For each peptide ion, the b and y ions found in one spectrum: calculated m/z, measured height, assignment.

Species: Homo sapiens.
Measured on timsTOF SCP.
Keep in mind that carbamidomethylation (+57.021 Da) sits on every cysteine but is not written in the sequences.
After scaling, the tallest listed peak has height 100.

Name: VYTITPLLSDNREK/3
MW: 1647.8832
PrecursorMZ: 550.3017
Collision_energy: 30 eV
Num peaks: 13
263.14 51 b2+
364.19 49 b3+
432.26 52 y3+
487.77 100 y8++
536.29 53 y9++
546.30 43 y4+
586.82 56 y10++
661.33 27 y5+
693.88 51 y12++
748.36 37 y6+
861.44 36 y7+
1071.58 66 y9+
1172.63 40 y10+

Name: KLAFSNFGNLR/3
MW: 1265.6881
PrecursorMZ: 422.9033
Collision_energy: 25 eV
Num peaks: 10
288.20 61 y2+
313.22 31 b3+
402.25 60 y3+
404.21 42 y7++
459.27 100 y4+
460.29 85 b4+
547.32 30 b5+
606.34 71 y5+
661.37 72 b6+
720.38 22 y6+

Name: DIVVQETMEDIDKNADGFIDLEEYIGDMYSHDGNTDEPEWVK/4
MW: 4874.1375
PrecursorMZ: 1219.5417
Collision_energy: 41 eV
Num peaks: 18
229.12 39 b2+
328.19 70 b3+
427.26 80 b4+
555.31 57 b5+
785.40 49 b7+
815.89 67 b14++
851.40 71 b15++
904.38 73 y15++
908.92 40 b16++
937.43 100 b17++
961.90 37 y16++
990.41 75 y17++
1010.96 69 b18++
1045.49 42 b9+
1046.95 46 y18++
1067.50 40 b19++
1181.56 7 b21++
1193.00 98 y20++

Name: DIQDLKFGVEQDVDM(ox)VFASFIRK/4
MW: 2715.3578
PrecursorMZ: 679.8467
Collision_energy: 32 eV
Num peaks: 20
229.12 4 b2+
357.18 36 b3+
357.20 45 b6++
416.30 34 y3+
434.76 38 y7++
472.20 51 b4+
637.32 41 b11++
650.40 48 y5+
664.86 32 y11++
721.44 21 y6+
722.37 50 y12++
786.40 36 y13++
860.45 100 b7+
868.50 26 y7+
917.47 36 b8+
967.57 29 y8+
998.47 35 b17++
1114.61 12 y9+
1123.09 4 y19++
1229.63 22 y10+

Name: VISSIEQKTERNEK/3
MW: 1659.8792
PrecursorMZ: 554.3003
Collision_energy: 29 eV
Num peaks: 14
300.19 21 b3+
388.70 18 y6++
516.78 22 y8++
546.30 16 y4+
581.30 23 y9++
637.84 29 y10++
675.34 15 y5+
681.35 23 y11++
724.87 100 y12++
757.89 18 b13++
776.39 23 y6+
781.41 26 y13++
904.48 9 y7+
1032.54 16 y8+

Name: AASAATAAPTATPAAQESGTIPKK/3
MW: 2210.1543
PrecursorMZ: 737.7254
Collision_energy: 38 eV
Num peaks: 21
230.11 47 b3+
301.15 63 b4+
372.19 78 b5+
372.26 51 y3+
473.24 59 b6+
485.34 43 y4+
544.27 44 b7+
586.39 56 y5+
613.84 100 y12++
615.31 54 b8+
643.41 35 y6+
730.45 93 y7+
798.93 61 y16++
834.45 72 y17++
859.49 44 y8+
869.97 69 y18++
920.49 58 y19++
987.55 33 y9+
1058.58 32 y10+
1226.67 33 y12+
1327.72 28 y13+

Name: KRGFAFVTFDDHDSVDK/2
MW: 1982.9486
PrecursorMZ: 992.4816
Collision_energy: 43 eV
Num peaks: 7
448.24 92 y4+
489.29 75 b4+
560.33 78 b5+
563.27 75 y5+
700.33 100 y6+
815.35 14 y7+
1284.64 48 b11+

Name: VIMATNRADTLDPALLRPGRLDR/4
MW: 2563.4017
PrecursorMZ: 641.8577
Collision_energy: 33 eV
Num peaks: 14
213.16 39 b2+
344.20 39 b3+
415.24 28 b4+
583.86 19 y10++
632.39 100 y11++
689.90 42 y12++
713.41 42 y6+
735.37 42 b14++
786.43 11 b7+
796.97 54 y14++
972.49 20 b9+
1073.54 19 b10+
1186.62 36 b11+
1301.65 17 b12+

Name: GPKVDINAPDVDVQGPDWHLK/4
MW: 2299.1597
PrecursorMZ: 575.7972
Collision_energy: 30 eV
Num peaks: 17
283.18 48 b3+
362.70 31 b7++
397.26 52 y3+
398.21 49 y6++
490.75 54 y8++
497.27 29 b5+
583.34 53 y4+
597.80 56 y10++
610.36 100 b6+
647.33 49 y11++
724.40 34 b7+
753.37 48 y13++
795.41 38 y6+
795.44 46 b8+
852.44 40 y7+
980.49 5 y8+
1079.56 39 y9+

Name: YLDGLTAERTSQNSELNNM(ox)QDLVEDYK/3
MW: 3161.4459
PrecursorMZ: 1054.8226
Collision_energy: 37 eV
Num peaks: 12
310.18 81 y2+
425.20 30 y3+
510.26 6 b9++
554.25 48 y4+
635.78 81 y10++
653.31 32 y5+
857.39 100 y14++
946.95 70 b17++
1003.97 63 b18++
1072.48 61 y18++
1270.56 48 y10+
1384.60 33 y11+

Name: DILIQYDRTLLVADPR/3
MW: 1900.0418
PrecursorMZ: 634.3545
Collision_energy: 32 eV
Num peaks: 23
229.12 75 b2+
272.17 81 y2+
342.20 99 b3+
387.20 65 y3+
455.29 65 b4+
458.24 38 y4+
520.81 53 y9++
557.30 100 y5+
559.80 48 b9++
583.34 34 b5+
659.86 53 y11++
670.39 39 y6+
672.88 41 b11++
723.89 62 y12++
780.43 54 y13++
783.47 37 y7+
815.45 43 b14++
836.97 52 y14++
861.44 27 b7+
884.52 22 y8+
1017.54 24 b8+
1118.58 41 b9+
1231.67 77 b10+

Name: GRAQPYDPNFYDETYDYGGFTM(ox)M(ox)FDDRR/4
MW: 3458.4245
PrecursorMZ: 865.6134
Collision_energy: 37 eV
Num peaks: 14
413.23 54 b4+
500.24 66 b9++
573.77 44 b10++
673.34 86 b6+
708.34 46 y5+
712.82 58 b12++
777.34 46 b13++
788.37 79 b7+
821.83 35 y13++
827.86 100 b14++
903.37 23 y14++
909.39 6 b15++
1075.93 74 y17++
1146.53 42 b10+

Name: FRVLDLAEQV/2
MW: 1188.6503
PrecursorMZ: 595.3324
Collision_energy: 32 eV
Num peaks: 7
375.19 66 y3+
446.22 73 y4+
516.33 84 b4+
631.36 100 b5+
744.44 85 b6+
815.48 48 b7+
944.52 38 b8+

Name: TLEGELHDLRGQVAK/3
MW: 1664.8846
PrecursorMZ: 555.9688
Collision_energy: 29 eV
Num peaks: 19
317.22 27 y3+
386.25 38 y7++
443.76 39 y8++
512.29 31 y9++
530.25 34 b5+
568.83 25 y10++
582.80 24 b10++
611.31 12 b11++
633.35 32 y11++
661.86 100 y12++
675.34 32 b12++
726.38 51 y13++
760.40 32 b14++
771.48 11 y7+
782.93 18 y14++
886.51 13 y8+
895.42 20 b8+
1023.57 21 y9+
1136.65 2 y10+